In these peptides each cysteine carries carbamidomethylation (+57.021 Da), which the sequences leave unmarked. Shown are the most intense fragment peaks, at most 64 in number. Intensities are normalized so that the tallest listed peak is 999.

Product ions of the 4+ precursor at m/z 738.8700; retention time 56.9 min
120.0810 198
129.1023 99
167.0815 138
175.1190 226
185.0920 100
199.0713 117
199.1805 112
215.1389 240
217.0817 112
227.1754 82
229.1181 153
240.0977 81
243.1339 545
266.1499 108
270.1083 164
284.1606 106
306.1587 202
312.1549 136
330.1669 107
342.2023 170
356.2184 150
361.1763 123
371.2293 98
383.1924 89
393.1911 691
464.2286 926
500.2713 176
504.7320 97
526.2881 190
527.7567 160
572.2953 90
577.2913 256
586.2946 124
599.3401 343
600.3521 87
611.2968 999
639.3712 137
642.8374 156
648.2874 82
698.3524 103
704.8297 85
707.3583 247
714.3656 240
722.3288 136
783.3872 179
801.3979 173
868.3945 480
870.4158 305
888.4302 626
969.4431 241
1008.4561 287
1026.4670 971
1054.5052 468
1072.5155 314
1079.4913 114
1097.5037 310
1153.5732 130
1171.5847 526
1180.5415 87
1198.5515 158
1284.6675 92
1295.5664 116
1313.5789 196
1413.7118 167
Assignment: KEIEVDSSPSVLEILDTAGTEQFASMR [0.99]
Modifications: none | Matched intensity: 96% | Backbone bonds with an ion: 21 of 26 | Stretches of unproven order: K1-I3, P9-S10, E21-Q22
Marked peaks:
120.0810 → F immonium
167.0815 → internal-SP-H2O
175.1190 → y1
185.0920 → internal-SP
199.0713 → internal-DT-H2O
199.1805 → internal-IL-CO
215.1389 → internal-EI-CO
217.0817 → internal-DT
227.1754 → internal-IL
229.1181 → internal-EV
243.1339 → internal-EI
266.1499 → internal-PSV-H2O
284.1606 → internal-PSV
306.1587 → y2
312.1549 → internal-LDT-H2O
330.1669 → internal-LDT
342.2023 → internal-IEV
356.2184 → internal-LEI
361.1763 → y6-H2O²⁺
371.2293 → b3
393.1911 → y3
464.2286 → y4
500.2713 → b4
504.7320 → y9-H2O²⁺
526.2881 → internal-PSVLE
527.7567 → b10-H2O²⁺
577.2913 → b11-H2O²⁺
586.2946 → b11²⁺
599.3401 → b5
611.2968 → y5
639.3712 → internal-PSVLEI
642.8374 → b12²⁺
648.2874 → y12-H2O²⁺
698.3524 → b13-H2O²⁺
704.8297 → y13-H2O²⁺
707.3583 → b13²⁺
714.3656 → b6
722.3288 → y6-NH3
783.3872 → b7-H2O
801.3979 → b7
868.3945 → y7
870.4158 → b8-H2O
888.4302 → b8
969.4431 → y8
1008.4561 → y9-H2O
1026.4670 → y9
1054.5052 → b10-H2O
1072.5155 → b10
1079.4913 → y10-H2O
1097.5037 → y10
1153.5732 → b11-H2O
1171.5847 → b11
1180.5415 → y11-H2O
1198.5515 → y11
1284.6675 → b12
1295.5664 → y12-H2O
1313.5789 → y12
1413.7118 → b13

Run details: The sample comes from Homo sapiens. Digestion enzyme: trypsin. Fragmentation | HCD.